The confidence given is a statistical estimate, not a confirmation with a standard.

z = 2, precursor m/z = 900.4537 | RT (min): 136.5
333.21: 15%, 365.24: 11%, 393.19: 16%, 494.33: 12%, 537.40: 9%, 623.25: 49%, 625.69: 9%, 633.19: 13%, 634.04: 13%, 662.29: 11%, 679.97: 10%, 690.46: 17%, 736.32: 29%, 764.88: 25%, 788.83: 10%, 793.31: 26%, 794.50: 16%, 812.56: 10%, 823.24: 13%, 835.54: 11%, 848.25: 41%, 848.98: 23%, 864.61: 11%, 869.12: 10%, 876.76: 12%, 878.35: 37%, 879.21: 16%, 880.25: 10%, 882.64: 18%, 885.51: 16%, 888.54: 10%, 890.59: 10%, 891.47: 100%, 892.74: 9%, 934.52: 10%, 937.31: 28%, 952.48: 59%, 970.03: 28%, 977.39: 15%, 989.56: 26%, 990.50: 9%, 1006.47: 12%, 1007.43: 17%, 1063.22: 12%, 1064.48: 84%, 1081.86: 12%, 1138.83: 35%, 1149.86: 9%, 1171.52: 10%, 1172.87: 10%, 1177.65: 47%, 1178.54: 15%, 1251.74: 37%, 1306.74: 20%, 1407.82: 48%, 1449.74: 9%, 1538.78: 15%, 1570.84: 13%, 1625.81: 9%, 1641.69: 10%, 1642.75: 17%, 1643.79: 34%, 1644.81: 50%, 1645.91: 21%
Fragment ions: 333.21 is y3+, 365.24 is a1+, 393.19 is b1+, 494.33 is b2+, 623.25 is b3+, 662.29 is y6+, 736.32 is b4+, 823.24 is b5+, 848.25 is y7+, 891.47 is p-H2O++, 934.52 is b6-H2O+, 952.48 is b6+, 977.39 is y8+, 1064.48 is y9+, 1138.83 is b7+, 1177.65 is y10+, 1178.54 is y10+ M+1, 1251.74 is b8+, 1306.74 is y11+, 1407.82 is y12+, 1449.74 is b10-H2O+, 1538.78 is b11+, 1625.81 is b12+
Proposed sequence: [TMT6plex]-YTELSEWLSEASR
Assignment confidence: almost certain, 99%
Mods: a TMT 6/10/11-plex tag on the N-terminus; Theoretical neutral mass: 1798.8940 Da; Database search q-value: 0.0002; From protein: Uncharacterized protein (PAPYR_6615, A0ABQ8UM04); Protein positions: 191-203; Protein's organism: Paratrimastix pyriformis; Precursor neutral mass: 1798.893 Da; Order not shown by the fragments: S9-E10

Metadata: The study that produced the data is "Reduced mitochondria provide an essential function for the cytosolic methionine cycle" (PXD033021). The sample material stems from Paratrimastix pyriformis. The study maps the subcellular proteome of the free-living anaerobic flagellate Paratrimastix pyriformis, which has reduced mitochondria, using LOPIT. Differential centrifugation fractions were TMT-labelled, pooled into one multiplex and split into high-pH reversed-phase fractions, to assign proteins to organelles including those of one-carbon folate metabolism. Experimental condition: material: cells; tmt channels: differential centrifugation subcellular fractions (LOPIT). Cleaved with trypsin. Spectra were acquired by CID fragmentation; the instrument was Orbitrap Fusion. The fragment scans are low resolution (about ±0.5 m/z).